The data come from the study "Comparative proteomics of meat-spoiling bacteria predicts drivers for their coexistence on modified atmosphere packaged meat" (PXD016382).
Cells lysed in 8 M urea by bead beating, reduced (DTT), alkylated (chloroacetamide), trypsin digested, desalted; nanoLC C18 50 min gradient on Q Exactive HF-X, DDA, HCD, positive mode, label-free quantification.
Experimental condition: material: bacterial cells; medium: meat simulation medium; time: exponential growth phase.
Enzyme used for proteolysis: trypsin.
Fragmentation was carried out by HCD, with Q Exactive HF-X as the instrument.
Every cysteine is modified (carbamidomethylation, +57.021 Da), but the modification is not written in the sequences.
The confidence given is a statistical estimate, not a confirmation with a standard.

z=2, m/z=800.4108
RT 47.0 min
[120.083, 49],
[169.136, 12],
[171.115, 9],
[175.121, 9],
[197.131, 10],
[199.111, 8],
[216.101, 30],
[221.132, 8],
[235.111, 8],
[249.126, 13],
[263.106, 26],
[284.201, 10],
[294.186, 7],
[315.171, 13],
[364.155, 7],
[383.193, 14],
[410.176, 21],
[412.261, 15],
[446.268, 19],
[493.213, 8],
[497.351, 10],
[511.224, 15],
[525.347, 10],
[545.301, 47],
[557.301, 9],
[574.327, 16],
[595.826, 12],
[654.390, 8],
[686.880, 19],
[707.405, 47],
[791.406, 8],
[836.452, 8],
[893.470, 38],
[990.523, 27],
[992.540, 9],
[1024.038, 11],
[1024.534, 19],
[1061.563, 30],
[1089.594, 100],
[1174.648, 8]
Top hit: FDFTPVGEPANLHR
Assignment confidence: very high, 99%
Modifications: none | Calculated mass: 1598.7841 Da | Backbone bonds with an ion: 8 of 13 | Order taken from the database: F1-D2, P9-H13
Peak annotations: 1089.594: y10+, 120.083: immonium F, 545.301: y10++, 707.405: y6+, 893.470: y8+, 263.106: b2+, 410.176: b3+, 511.224: b4+, 249.126: int FT, 169.136: int PV-CO, 595.826: y11++, 197.131: int PV, 175.121: y1+, 992.540: y9+, 171.115: int TP-CO, 221.132: int FT-CO, 836.452: y7+, 199.111: int TP, 791.406: precursor-H2O++, 493.213: b4-H2O+, 235.111: a2+, 364.155: int DFT